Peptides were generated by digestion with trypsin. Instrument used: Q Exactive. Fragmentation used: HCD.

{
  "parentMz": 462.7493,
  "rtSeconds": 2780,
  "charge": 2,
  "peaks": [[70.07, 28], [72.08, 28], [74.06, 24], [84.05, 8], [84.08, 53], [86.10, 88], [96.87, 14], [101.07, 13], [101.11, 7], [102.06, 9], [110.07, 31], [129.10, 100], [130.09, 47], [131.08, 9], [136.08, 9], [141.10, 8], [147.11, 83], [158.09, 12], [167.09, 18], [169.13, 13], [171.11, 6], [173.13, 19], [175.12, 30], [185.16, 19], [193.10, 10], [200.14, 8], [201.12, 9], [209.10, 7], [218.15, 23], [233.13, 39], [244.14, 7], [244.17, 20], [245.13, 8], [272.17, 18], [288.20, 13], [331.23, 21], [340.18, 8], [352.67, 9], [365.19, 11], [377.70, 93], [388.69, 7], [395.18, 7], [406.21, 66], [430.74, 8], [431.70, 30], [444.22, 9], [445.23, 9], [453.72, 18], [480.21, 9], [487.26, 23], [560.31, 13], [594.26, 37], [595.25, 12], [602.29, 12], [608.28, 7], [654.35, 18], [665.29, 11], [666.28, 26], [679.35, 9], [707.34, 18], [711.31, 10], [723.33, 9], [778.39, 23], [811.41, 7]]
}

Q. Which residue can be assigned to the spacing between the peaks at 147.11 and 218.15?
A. The gap comes to 71.04. The residue that fits is alanine (A), residue mass 71.04.

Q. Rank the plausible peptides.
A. LGH[Carbamidomethyl]NDLAK - 90%

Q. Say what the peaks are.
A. 84.08 [K-NH3 immonium], 86.10 [L/I immonium], 101.11 [K immonium], 110.07 [H immonium], 129.10 [y1-H2O+], 130.09 [y1-NH3+], 147.11 [y1+], 171.11 [b2+], 200.14 [y2-H2O+], 201.12 [y2-NH3+], 218.15 [y2+], 331.23 [y3+], 365.19 [b3+], 377.70 [y6++], 406.21 [y7++], 560.31 [y5+], 594.26 [b5+], 679.35 [a6+], 707.34 [b6+], 778.39 [b7+], 811.41 [y7+]

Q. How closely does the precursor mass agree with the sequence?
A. The theoretical value, m/z 462.7485, yields a relative error of +1.7 ppm.

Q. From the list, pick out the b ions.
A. b2, b3, b5, b6 and b7.

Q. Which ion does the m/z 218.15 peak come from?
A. The ion y2+ gives the peak at m/z 218.15; it corresponds to the last 2 residues (AK), charge 1+.

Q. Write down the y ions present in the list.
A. y1, y2, y3, y5, y6 and y7.